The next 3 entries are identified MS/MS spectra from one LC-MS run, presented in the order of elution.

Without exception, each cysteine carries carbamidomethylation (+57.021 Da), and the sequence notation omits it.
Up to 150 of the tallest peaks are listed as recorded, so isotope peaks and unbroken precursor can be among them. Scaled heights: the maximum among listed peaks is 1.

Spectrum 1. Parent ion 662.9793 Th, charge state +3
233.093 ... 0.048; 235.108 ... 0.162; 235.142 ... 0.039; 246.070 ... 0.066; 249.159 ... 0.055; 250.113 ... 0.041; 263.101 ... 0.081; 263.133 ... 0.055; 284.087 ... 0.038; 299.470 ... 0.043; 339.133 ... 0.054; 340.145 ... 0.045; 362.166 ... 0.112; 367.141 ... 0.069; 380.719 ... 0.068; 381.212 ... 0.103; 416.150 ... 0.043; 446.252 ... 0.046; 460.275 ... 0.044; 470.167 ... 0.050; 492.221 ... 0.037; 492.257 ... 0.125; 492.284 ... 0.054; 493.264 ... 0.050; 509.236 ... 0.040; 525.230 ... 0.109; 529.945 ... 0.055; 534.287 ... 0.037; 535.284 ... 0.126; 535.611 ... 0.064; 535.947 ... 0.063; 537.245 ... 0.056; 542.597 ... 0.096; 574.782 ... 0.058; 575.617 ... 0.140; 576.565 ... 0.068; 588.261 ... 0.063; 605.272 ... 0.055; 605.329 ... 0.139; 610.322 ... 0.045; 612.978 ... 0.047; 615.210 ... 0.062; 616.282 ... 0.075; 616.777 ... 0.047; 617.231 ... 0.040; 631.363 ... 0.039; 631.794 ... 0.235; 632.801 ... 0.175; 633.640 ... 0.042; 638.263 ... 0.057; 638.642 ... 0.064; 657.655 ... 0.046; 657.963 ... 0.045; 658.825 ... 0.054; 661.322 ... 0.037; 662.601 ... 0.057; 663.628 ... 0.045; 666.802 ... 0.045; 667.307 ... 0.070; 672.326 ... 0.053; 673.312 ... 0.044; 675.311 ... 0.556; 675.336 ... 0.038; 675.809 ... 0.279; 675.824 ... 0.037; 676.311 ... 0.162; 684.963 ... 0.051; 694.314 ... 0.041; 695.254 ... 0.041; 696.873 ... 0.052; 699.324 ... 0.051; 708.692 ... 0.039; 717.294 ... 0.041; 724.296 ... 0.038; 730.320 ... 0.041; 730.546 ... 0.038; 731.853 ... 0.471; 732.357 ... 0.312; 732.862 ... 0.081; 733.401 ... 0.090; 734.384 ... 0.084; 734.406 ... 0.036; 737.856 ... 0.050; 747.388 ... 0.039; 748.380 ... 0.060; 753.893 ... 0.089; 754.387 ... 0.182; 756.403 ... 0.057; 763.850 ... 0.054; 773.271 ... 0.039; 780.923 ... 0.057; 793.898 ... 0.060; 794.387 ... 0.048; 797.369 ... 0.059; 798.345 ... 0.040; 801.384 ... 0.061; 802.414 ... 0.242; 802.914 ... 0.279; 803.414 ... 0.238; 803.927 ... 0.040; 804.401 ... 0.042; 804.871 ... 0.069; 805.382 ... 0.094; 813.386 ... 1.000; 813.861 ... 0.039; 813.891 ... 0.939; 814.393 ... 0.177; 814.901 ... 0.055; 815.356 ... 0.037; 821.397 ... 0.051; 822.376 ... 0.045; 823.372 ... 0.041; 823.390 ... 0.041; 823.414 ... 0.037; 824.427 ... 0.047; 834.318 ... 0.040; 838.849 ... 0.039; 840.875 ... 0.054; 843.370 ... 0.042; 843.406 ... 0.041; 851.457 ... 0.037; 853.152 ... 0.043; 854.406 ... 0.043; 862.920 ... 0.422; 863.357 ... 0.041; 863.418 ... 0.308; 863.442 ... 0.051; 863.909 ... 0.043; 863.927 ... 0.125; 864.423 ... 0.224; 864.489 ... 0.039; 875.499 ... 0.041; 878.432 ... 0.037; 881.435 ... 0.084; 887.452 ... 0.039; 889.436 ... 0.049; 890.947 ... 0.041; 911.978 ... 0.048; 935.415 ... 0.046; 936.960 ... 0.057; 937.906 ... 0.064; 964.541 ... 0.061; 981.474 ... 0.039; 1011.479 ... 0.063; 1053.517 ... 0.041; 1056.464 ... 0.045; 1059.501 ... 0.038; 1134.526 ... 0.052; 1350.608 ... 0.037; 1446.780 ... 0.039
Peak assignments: 492.257 [y4], 605.329 [y5], 733.401 [y6], 1011.479 [y8], 574.782 [y9 2+], 631.794 [y11 2+], 675.311 [y12 2+], 731.853 [y13 2+], 813.386 [y14 2+], 862.920 [y15 2+], 575.617 [y15 3+], 263.101 [b2], 362.166 [b3], 525.230 [b4], 666.802 [y12-NH3 2+], 804.871 [y14-NH3 2+], 854.406 [y15-NH3 2+], 537.245 [b10-H2O 2+], 235.108 [a2], 416.150 [internal HDY], 493.264 [y4 isotope], 667.307 [y12-NH3 2+ isotope], 675.809 [y12 2+ isotope], 676.311 [y12 2+ 2nd isotope], 732.357 [y13 2+ isotope], 732.862 [y13 2+ 2nd isotope], 734.406 [y6 isotope], 813.891 [y14 2+ isotope], 814.393 [y14 2+ 2nd isotope], 814.901 [y14 2+ 3rd isotope], 863.418 [y15 2+ isotope], 863.927 [y15 2+ 2nd isotope], 864.423 [y15 2+ 3rd isotope]
Plausible peptides:
1) DFVYISGGHDYQIGPYR (confidence 99%)
Mass error: -5.6 ppm
Intensity explained: 50%
Protein's organism: Homo sapiens
Residues whose order the peaks leave open: D1-F2, D10-Y11, G14-R17

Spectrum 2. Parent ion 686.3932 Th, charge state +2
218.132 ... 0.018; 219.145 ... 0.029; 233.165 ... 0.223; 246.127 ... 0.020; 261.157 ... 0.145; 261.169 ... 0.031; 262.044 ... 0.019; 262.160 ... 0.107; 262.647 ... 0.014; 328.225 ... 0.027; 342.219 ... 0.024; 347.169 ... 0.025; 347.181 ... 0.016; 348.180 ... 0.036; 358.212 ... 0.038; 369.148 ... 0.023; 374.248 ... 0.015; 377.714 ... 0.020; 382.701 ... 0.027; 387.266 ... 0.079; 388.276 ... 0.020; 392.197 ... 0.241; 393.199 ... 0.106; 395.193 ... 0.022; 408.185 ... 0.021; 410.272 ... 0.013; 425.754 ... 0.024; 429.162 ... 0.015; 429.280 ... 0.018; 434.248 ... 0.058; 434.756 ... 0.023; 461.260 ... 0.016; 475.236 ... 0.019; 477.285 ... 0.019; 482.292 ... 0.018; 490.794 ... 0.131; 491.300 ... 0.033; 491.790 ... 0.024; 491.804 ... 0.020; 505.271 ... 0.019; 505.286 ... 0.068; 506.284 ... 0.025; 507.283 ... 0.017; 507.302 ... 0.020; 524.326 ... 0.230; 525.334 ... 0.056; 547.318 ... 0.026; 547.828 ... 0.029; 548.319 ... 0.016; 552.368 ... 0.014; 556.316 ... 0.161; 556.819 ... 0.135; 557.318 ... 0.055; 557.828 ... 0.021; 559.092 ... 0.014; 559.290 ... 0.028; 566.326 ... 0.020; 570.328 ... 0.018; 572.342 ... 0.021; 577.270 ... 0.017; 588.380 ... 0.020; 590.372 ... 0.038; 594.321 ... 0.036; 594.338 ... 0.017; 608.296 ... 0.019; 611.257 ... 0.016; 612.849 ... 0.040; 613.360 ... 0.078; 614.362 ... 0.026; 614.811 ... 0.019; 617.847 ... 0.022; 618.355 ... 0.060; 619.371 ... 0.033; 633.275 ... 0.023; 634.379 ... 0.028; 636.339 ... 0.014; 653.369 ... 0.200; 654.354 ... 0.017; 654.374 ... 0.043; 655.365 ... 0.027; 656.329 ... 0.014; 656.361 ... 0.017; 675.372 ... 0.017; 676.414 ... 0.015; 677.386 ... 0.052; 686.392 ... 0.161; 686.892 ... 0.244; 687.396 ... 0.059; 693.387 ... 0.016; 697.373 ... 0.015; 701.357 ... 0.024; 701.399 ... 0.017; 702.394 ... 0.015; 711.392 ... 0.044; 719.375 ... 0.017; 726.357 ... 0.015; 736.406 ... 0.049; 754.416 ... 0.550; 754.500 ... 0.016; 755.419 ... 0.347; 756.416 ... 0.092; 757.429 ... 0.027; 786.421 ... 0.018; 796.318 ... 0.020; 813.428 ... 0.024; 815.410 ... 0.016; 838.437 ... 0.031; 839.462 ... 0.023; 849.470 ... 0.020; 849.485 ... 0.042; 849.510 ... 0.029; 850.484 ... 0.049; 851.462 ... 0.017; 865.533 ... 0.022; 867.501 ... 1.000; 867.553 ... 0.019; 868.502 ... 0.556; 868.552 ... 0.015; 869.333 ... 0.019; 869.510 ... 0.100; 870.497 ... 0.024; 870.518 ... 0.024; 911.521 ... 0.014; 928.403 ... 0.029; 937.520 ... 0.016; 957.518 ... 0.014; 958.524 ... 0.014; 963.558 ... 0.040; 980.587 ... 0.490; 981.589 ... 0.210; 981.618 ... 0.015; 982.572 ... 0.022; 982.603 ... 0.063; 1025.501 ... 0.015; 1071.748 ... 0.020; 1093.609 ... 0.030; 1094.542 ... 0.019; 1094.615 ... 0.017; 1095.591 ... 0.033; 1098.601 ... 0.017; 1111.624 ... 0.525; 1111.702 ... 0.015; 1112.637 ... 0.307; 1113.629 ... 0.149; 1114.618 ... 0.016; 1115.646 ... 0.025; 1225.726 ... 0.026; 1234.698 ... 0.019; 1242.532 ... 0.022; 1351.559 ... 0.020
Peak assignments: 387.266 [y3], 524.326 [y4], 653.369 [y5], 754.416 [y6], 377.714 [y6 2+], 867.501 [y7], 434.248 [y7 2+], 980.587 [y8], 490.794 [y8 2+], 1111.624 [y9], 556.316 [y9 2+], 612.849 [y10 2+], 261.157 [b2], 392.197 [b3], 505.286 [b4], 618.355 [b5], 1098.601 [b9], 507.302 [y4-NH3], 636.339 [y5-NH3], 736.406 [y6-H2O], 849.485 [y7-H2O], 850.484 [y7-NH3], 963.558 [y8-NH3], 482.292 [y8-NH3 2+], 1093.609 [y9-H2O], 547.318 [y9-H2O 2+], 701.399 [b6-H2O], 233.165 [a2], 477.285 [a4], 590.372 [a5], 677.386 [prec-H2O 2+], 686.392 [prec 2+], 358.212 [internal IMI], 393.199 [b3 isotope], 491.300 [y8 2+ isotope], 491.804 [y8 2+ 2nd isotope], 506.284 [b4 isotope], 507.283 [b4 2nd isotope], 525.334 [y4 isotope], 556.819 [y9 2+ isotope], 557.318 [y9 2+ 2nd isotope], 654.374 [y5 isotope], 686.892 [prec 2+ isotope], 687.396 [prec 2+ 2nd isotope], 755.419 [y6 isotope], 756.416 [y6 2nd isotope], 868.502 [y7 isotope], 869.510 [y7 2nd isotope], 870.518 [y7 3rd isotope], 981.589 [y8 isotope], 1094.615 [y9-H2O isotope], 1112.637 [y9 isotope]
Plausible peptides:
1) FIMILTEHLVR (confidence 99%)
Mass error: -1.9 ppm
Intensity explained: 76%
Protein's organism: Homo sapiens
Residues whose order the peaks leave open: V10-R11

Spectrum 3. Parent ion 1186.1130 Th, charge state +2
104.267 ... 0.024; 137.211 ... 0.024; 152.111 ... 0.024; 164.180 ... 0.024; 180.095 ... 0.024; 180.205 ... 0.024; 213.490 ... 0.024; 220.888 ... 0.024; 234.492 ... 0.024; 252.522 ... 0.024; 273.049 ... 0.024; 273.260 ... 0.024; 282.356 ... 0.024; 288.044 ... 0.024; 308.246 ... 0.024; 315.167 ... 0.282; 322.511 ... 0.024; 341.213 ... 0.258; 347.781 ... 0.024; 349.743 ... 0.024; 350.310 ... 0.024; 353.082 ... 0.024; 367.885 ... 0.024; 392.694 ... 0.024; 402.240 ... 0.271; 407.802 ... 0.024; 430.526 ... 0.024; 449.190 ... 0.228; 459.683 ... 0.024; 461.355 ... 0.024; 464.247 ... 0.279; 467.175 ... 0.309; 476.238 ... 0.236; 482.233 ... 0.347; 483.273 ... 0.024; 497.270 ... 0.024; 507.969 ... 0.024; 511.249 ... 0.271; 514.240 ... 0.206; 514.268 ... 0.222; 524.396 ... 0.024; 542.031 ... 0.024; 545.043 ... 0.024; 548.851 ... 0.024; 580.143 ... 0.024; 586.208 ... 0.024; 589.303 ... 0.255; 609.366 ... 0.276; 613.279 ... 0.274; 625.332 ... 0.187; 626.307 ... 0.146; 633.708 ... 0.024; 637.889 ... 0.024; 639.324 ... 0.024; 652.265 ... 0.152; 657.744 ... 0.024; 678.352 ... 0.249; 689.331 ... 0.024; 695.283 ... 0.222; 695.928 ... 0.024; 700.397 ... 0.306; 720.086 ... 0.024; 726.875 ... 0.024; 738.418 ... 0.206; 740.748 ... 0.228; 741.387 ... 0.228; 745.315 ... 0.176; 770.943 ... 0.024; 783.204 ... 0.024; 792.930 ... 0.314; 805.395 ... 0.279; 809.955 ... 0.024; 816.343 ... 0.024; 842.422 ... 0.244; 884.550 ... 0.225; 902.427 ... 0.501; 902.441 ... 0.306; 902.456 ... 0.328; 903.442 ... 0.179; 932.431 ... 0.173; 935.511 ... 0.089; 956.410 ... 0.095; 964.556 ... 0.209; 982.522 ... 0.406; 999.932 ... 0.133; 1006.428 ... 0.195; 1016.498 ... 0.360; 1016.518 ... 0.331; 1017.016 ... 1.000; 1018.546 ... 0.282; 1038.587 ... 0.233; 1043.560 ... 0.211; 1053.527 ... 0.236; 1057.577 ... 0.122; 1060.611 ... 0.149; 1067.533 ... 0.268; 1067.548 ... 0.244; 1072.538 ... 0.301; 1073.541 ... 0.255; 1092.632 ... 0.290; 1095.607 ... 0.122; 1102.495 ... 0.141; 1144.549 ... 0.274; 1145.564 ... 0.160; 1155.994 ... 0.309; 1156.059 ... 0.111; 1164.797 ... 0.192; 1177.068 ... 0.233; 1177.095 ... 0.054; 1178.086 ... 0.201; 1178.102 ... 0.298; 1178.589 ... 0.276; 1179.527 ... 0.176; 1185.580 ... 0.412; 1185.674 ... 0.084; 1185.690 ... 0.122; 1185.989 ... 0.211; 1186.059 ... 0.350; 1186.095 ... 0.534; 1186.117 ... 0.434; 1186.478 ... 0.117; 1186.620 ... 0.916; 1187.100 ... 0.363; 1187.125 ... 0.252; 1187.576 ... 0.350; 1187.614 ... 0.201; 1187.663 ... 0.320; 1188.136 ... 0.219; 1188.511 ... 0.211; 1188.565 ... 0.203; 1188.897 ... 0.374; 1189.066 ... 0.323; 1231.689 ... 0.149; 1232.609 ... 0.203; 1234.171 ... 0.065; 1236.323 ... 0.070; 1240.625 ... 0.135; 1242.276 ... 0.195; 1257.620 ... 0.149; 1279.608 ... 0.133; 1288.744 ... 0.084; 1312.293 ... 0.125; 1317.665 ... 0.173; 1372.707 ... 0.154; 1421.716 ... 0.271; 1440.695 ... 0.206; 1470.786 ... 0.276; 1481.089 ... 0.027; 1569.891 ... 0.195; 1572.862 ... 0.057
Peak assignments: 476.238 [y4], 805.395 [y7], 902.441 [y8], 1279.608 [y11], 1072.538 [y19 2+], 341.213 [b3], 964.556 [b9], 1177.095 [prec-H2O 2+], 903.442 [y8 isotope]
Plausible peptides:
1) VQIPGLENLQMFVPDTLAEEK (confidence 90%)
Mass error: -1.1 ppm
Intensity explained: 7%
Protein's organism: Homo sapiens
Residues whose order the peaks leave open: V1-Q2, P4-L9, M11-V13, D15-L17, A18-K21

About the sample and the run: Derived from Homo sapiens. Experimental condition: material: esophagogastric junction tissue. Cleavage enzyme: trypsin. Instrument for these spectra: autoflex.